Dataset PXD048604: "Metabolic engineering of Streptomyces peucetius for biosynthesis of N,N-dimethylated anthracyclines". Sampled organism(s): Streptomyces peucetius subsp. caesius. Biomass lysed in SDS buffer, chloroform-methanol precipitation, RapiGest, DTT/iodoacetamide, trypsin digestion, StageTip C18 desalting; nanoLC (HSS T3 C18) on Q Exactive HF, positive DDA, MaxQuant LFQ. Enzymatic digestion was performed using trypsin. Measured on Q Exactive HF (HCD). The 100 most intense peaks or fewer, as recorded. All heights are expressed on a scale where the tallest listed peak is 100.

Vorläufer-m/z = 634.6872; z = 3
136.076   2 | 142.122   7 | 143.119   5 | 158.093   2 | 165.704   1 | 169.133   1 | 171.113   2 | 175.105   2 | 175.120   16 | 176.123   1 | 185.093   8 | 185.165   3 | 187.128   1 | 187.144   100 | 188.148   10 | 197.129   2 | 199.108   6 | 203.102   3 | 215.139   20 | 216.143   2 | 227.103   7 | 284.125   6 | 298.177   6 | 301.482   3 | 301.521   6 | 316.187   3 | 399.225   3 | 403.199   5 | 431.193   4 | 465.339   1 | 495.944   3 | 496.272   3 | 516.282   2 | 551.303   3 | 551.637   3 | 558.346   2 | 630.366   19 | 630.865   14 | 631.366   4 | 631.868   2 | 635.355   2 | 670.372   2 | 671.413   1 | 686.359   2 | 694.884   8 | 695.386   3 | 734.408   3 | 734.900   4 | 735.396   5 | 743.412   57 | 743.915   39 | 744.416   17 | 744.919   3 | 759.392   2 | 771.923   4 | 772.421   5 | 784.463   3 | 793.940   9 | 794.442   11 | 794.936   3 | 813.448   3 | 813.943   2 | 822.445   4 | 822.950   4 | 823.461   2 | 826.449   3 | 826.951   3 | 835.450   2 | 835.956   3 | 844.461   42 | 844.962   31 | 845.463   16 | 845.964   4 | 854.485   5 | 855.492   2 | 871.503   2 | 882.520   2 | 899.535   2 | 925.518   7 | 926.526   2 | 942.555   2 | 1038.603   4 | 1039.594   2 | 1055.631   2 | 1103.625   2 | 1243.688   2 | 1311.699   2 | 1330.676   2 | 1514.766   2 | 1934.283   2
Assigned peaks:
158.093 → y1-NH3
171.113 → int(TP-CO)
175.120 → y1
176.123 → y1 M+1
185.093 → int(TT-H2O)
187.144 → a2
188.148 → a2 M+1
197.129 → b2-H2O
199.108 → int(TP)
203.102 → int(TT)
215.139 → b2
216.143 → b2 M+1
227.103 → int(PE)
284.125 → int(PEG)
298.177 → b3-H2O
316.187 → b3
399.225 → b4-H2O
431.193 → int(PEGF)
496.272 → b5-H2O
558.346 → y4
630.366 → y11^2
630.865 → y11^2 M+1
631.366 → y11^2 M+2
631.868 → y11^2 M+3
670.372 → y5-NH3
694.884 → y12^2
695.386 → y12^2 M+1
734.408 → y13-H2O^2
734.900 → y13-NH3^2
735.396 → y13-NH3^2 M+1
743.412 → y13^2
743.915 → y13^2 M+1
744.416 → y13^2 M+2
744.919 → y13^2 M+3
793.940 → y14^2
794.442 → y14^2 M+1
835.450 → y15-H2O^2
835.956 → y15-NH3^2
844.461 → y15^2
844.962 → y15^2 M+1
845.463 → y15^2 M+2
845.964 → y15^2 M+3
854.485 → y7-NH3
855.492 → y7-NH3 M+1
871.503 → y7
925.518 → y8-NH3
926.526 → y8-NH3 M+1
942.555 → y8
1038.603 → y9-NH3
1055.631 → y9
Candidate peptides: {"TITTPEGFLAALEQVRR": 0.99}
Modifications: none; Elemental formula: C84H140N24O26; Theoretical neutral mass: 1901.0371 Da; Explained intensity: 83%; Backbone bonds with an ion: 10 of 16; Precursor neutral mass: 1901.040 Da